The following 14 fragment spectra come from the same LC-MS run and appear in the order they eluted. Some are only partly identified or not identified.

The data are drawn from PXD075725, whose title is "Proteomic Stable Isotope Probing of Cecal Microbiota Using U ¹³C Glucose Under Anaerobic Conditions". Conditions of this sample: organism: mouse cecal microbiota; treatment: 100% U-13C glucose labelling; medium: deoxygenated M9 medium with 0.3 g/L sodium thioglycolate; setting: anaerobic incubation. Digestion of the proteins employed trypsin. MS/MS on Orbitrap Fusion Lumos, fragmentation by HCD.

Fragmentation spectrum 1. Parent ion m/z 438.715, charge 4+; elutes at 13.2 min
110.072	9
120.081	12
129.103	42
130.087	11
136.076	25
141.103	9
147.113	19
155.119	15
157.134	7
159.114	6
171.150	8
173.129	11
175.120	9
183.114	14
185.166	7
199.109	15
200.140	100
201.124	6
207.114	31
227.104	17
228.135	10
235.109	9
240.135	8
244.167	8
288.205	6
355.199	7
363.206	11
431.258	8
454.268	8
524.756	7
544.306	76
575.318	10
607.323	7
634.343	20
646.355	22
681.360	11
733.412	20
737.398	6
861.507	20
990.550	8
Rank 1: TSVISTDGPNHEHMVK
Probability correct: 60%
Neutral mass: 1750.831 Da
Explained peaks: 110.07 is imm. H | 129.10 is y1-H2O | 130.09 is y1-NH3 | 147.11 is y1 | 524.76 is y9²⁺

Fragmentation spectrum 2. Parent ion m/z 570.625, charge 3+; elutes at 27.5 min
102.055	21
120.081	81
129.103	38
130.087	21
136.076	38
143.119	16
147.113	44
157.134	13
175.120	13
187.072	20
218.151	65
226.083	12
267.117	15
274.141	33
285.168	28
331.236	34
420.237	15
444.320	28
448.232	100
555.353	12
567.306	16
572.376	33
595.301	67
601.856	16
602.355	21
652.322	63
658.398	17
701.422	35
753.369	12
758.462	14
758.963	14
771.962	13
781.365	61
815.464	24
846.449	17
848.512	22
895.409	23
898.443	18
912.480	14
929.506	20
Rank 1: RQYFGENNEQLLAK
Probability correct: 99%
PTMs: none | Neutral mass: 1708.853 Da
Explained peaks: 102.06 is imm. E | 120.08 is imm. F | 129.10 is y1-H2O | 130.09 is y1-NH3 | 136.08 is imm. Y | 147.11 is y1 | 187.07 is internal GE | 218.15 is y2 | 285.17 is b2 | 331.24 is y3 | 420.24 is a3 | 444.32 is y4 | 448.23 is b3 | 555.35 is y5-NH3 | 567.31 is a4 | 572.38 is y5 | 595.30 is b4 | 652.32 is b5 | 701.42 is y6 | 753.37 is a6 | 781.37 is b6 | 815.46 is y7 | 895.41 is b7 | 912.48 is y8-NH3 | 929.51 is y8

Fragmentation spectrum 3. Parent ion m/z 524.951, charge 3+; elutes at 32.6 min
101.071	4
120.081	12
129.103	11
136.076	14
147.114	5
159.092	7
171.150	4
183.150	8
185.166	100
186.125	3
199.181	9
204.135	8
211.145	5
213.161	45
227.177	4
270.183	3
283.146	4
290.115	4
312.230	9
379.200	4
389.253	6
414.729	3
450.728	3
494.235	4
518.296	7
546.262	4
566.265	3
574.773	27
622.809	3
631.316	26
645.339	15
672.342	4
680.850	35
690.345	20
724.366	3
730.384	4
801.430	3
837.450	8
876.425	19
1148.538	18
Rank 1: LVVIGSQWGDEGKGK
Probability correct: 99%
PTMs: none | Neutral mass: 1571.831 Da
Explained peaks: 101.07 is imm. Q | 129.10 is y1-H2O | 147.11 is y1 | 159.09 is imm. W | 185.17 is a2 | 186.13 is y2-H2O | 204.14 is y2 | 213.16 is b2 | 270.18 is internal VIG | 312.23 is b3 | 389.25 is y4 | 494.24 is y9-NH3²⁺ | 518.30 is y5 | 546.26 is y10²⁺ | 566.27 is y11-NH3²⁺ | 574.77 is y11²⁺ | 631.32 is y12²⁺ | 680.85 is y13²⁺ | 690.35 is y7 | 730.38 is y14²⁺ | 876.43 is y8 | 1148.54 is y11

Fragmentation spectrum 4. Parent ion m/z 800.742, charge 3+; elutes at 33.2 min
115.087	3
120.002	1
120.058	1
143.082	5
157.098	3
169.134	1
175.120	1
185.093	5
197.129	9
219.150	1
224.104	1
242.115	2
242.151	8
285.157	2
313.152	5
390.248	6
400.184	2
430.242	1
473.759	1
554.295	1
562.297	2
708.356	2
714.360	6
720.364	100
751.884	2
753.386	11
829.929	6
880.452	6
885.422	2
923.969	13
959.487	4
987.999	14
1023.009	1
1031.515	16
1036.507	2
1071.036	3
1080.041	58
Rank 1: AAVPSGASTGVNEALELRDGDKSR
Probability correct: 99%
PTMs: none | Neutral mass: 2399.204 Da
Explained peaks: 115.09 is a2 | 143.08 is b2 | 157.10 is internal GV | 169.13 is internal VP-CO | 175.12 is y1 | 185.09 is internal PS | 197.13 is internal VP | 224.10 is internal PSG-H2O | 242.12 is internal PSG | 242.15 is b3 | 313.15 is internal PSGA | 390.25 is y3 | 400.18 is internal GVNE | 473.76 is y8²⁺ | 554.30 is b7 | 562.30 is y5 | 720.36 is y21³⁺ | 751.88 is y13²⁺ | 753.39 is y22³⁺ | 829.93 is y15²⁺ | 880.45 is y16²⁺ | 923.97 is y17²⁺ | 959.49 is y18²⁺ | 988.00 is y19²⁺ | 1023.01 is y20-NH3²⁺ | 1031.52 is y20²⁺ | 1071.04 is y21-H2O²⁺ | 1080.04 is y21²⁺

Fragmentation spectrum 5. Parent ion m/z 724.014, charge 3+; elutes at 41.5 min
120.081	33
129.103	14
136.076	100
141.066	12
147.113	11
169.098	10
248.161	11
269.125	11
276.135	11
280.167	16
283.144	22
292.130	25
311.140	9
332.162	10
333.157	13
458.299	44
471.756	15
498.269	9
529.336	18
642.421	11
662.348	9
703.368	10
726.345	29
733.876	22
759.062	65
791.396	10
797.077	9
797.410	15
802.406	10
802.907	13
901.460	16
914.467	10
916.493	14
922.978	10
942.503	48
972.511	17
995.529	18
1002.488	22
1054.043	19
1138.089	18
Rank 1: GTQFVSNASC(cam)TTNC(cam)LAPITK
Probability correct: 90%
PTMs: carbamidomethylation on C10 and carbamidomethylation on C14 | Neutral mass: 2169.020 Da
Explained peaks: 120.08 is imm. F | 129.10 is y1-H2O | 141.07 is b2-H2O | 147.11 is y1 | 248.16 is y2 | 269.13 is b3-H2O | 458.30 is y4 | 529.34 is y5 | 642.42 is y6 | 916.49 is y8

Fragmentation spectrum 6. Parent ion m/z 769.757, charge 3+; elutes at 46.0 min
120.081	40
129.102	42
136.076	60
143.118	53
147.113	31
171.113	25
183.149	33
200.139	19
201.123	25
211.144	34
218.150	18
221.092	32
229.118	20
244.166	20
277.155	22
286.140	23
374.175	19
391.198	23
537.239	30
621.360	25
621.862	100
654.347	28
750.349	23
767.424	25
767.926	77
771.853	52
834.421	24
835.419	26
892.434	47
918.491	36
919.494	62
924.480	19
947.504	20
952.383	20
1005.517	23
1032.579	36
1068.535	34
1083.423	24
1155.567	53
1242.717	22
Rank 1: GIDIKDKVVAISGSGNVATYTAK
Probability correct: 90%
PTMs: none | Neutral mass: 2306.249 Da
Explained peaks: 129.10 is y1-H2O | 136.08 is imm. Y | 143.12 is a2 | 147.11 is y1 | 171.11 is b2 | 200.14 is y2-H2O | 201.12 is y2-NH3 | 218.15 is y2 | 286.14 is b3 | 654.35 is y6 | 924.48 is y9 | 1068.54 is y11 | 1155.57 is y12

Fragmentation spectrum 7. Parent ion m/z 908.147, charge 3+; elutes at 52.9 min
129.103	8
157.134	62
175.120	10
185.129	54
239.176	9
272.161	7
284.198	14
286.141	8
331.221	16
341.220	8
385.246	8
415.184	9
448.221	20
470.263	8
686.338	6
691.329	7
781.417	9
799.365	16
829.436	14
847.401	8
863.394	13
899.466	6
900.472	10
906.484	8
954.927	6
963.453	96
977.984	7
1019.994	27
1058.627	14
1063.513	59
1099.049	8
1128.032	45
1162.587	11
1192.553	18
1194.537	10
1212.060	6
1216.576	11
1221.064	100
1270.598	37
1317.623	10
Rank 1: KANVIAGEAGGITQHIGAYNVTLPDGR
Probability correct: 60%
Neutral mass: 2721.419 Da
Explained peaks: 175.12 is y1 | 906.48 is y17²⁺ | 1099.05 is y22²⁺ | 1162.59 is y11
Probably mixed in: TIGLLTSGGDAPGMNAAIR (2+), giving 272.16 is b3 | 385.25 is b4 | 829.44 is y8 | 900.47 is y9 | 1216.58 is y13 | 1317.62 is y14

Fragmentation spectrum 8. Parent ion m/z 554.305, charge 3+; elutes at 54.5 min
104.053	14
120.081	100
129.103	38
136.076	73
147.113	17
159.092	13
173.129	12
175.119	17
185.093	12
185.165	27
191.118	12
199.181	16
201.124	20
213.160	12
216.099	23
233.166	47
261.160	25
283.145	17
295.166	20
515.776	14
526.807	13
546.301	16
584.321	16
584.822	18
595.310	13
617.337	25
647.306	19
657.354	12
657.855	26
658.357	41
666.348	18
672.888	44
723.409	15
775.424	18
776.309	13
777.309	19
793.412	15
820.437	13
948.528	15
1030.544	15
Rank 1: NTTPSIVAFIAGGERK
Probability correct: 90%
PTMs: none | Neutral mass: 1659.893 Da
Explained peaks: 120.08 is imm. F | 129.10 is y1-H2O | 147.11 is y1 | 216.10 is b2 | 546.30 is y5 | 617.34 is y6 | 672.89 is y13²⁺ | 723.41 is y14²⁺ | 948.53 is y9

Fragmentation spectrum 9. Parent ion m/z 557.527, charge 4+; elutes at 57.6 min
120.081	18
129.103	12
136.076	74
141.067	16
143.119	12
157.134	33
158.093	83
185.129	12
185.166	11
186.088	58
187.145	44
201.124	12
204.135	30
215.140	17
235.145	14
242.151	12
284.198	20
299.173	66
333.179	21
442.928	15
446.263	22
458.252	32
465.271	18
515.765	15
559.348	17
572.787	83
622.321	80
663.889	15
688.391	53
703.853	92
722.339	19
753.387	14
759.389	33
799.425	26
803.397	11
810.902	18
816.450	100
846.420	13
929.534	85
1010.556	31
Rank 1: TLASYADVYVNDAFGTAHRR
Probability correct: 90%
PTMs: none | Neutral mass: 2226.079 Da
Explained peaks: 120.08 is imm. F | 136.08 is imm. Y | 157.13 is internal LA-CO | 158.09 is y1-NH3 | 185.13 is internal LA | 187.15 is a2 | 215.14 is b2 | 458.25 is y8²⁺ | 515.77 is y9²⁺ | 572.79 is y10²⁺ | 622.32 is y11²⁺ | 703.85 is y12²⁺ | 722.34 is b7 | 753.39 is y13²⁺ | 803.40 is b8-H2O | 810.90 is y14²⁺ | 846.42 is y15²⁺

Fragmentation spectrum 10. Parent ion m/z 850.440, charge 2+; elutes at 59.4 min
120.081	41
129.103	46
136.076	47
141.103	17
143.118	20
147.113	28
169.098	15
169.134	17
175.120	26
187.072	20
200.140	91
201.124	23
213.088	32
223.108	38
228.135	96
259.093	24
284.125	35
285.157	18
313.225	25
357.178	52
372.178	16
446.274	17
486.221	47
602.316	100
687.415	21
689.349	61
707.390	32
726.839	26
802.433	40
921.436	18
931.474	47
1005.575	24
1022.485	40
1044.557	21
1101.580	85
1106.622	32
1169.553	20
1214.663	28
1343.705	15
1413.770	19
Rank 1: NLEELGLELSPEQTK
Probability correct: 99%
PTMs: none | Neutral mass: 1698.865 Da
Explained peaks: 129.10 is y1-H2O | 147.11 is y1 | 200.14 is a2 | 201.12 is internal LS | 228.14 is b2 | 259.09 is internal EE | 357.18 is b3 | 372.18 is internal LEE | 486.22 is b4 | 602.32 is y5 | 689.35 is y6 | 802.43 is y7 | 931.47 is y8 | 1044.56 is y9 | 1101.58 is y10 | 1214.66 is y11 | 1343.71 is y12

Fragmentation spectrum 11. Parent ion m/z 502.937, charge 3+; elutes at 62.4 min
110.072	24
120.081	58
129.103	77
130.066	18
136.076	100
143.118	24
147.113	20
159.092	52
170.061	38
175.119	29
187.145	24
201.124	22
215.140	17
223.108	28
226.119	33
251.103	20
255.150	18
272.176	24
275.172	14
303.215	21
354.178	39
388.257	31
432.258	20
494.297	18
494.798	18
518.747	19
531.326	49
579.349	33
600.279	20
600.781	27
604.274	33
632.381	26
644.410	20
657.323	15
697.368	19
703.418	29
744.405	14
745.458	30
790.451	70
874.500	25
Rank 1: YSPQQLSAMILQK
Probability correct: 99%
PTMs: none | Neutral mass: 1505.789 Da
Explained peaks: 129.10 is y1-H2O | 136.08 is imm. Y | 147.11 is y1 | 223.11 is a2 | 251.10 is b2 | 275.17 is y2 | 354.18 is internal PQQ | 388.26 is y3 | 604.27 is b5 | 632.38 is y5 | 703.42 is y6 | 790.45 is y7

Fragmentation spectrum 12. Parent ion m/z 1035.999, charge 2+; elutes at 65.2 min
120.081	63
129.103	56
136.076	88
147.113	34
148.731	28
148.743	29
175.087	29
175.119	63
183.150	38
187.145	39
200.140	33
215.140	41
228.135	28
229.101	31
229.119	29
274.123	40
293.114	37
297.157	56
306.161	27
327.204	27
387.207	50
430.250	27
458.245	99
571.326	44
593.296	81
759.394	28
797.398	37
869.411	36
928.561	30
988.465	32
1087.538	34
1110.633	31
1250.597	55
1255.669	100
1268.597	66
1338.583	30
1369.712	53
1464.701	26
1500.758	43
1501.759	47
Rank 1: TLASYADVYVNDAFGTAHR
Probability correct: 90%
PTMs: none | Neutral mass: 2069.983 Da
Explained peaks: 120.08 is imm. F | 136.08 is imm. Y | 175.12 is y1 | 187.15 is a2 | 215.14 is b2 | 759.39 is y7 | 988.47 is y9 | 1087.54 is y10 | 1250.60 is y11 | 1464.70 is y13
Probably mixed in: AAMLAIMNPDDKAGLEAALR (2+), giving 274.12 is b3 | 387.21 is b4 | 458.25 is b5 | 571.33 is b6 | 928.56 is y9 | 1255.67 is y12 | 1369.71 is y13 | 1500.76 is y14

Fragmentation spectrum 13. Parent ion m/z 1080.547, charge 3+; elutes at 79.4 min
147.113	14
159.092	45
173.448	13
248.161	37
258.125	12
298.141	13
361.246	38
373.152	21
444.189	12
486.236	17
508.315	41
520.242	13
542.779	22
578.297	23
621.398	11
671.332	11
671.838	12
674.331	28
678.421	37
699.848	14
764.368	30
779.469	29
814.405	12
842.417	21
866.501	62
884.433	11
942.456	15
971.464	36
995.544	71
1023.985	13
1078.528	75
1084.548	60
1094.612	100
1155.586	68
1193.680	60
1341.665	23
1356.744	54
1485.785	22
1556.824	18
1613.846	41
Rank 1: VTAC(cam)KNPAEIAWGEVGAEYVVESTGLFLTK
Probability correct: 99%
PTMs: carbamidomethylation on C4 | Neutral mass: 3238.619 Da
Explained peaks: 147.11 is y1 | 159.09 is imm. W | 248.16 is y2 | 258.13 is internal AW | 298.14 is internal PAE | 361.25 is y3 | 373.15 is internal WGE | 444.19 is internal AWGE | 486.24 is b9²⁺ | 508.32 is y4 | 542.78 is b10²⁺ | 578.30 is b11²⁺ | 621.40 is y5 | 671.33 is b12²⁺ | 671.84 is b12²⁺ 13C | 674.33 is b6 | 678.42 is y6 | 699.85 is b13²⁺ | 764.37 is b14²⁺ | 779.47 is y7 | 842.42 is b8 | 866.50 is y8 | 942.46 is b18²⁺ | 971.46 is b9 | 995.54 is y9 | 1023.99 is b19²⁺ | 1084.55 is b10 | 1094.61 is y10 | 1155.59 is b11 | 1193.68 is y11 | 1341.67 is b12 | 1356.74 is y12 | 1485.79 is y13 | 1556.82 is y14 | 1613.85 is y15

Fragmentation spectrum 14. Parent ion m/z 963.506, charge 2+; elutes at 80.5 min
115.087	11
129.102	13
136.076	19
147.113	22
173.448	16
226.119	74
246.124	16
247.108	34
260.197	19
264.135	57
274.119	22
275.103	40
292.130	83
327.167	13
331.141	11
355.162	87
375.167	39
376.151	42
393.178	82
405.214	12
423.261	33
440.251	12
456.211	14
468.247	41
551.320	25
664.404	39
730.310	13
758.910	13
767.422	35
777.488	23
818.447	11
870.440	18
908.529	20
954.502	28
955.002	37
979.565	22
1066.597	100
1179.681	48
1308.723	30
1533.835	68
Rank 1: QYTPQEISAMILQYLK
Probability correct: 99%
PTMs: none | Neutral mass: 1924.997 Da
Explained peaks: 129.10 is y1-H2O | 136.08 is imm. Y | 147.11 is y1 | 226.12 is internal PQ | 260.20 is y2 | 264.14 is a2 | 274.12 is b2-H2O | 275.10 is b2-NH3 | 292.13 is b2 | 327.17 is internal TPQ | 355.16 is internal PQE | 375.17 is b3-H2O | 376.15 is b3-NH3 | 393.18 is b3 | 405.21 is internal LQY | 423.26 is y3 | 456.21 is internal TPQE | 468.25 is internal PQEI | 551.32 is y4 | 664.40 is y5 | 730.31 is b6-NH3 | 758.91 is y13-NH3²⁺ | 767.42 is y13²⁺ | 777.49 is y6 | 908.53 is y7 | 954.50 is precursor-H2O²⁺ | 955.00 is precursor-NH3²⁺ | 979.57 is y8 | 1066.60 is y9 | 1179.68 is y10 | 1308.72 is y11 | 1533.84 is y13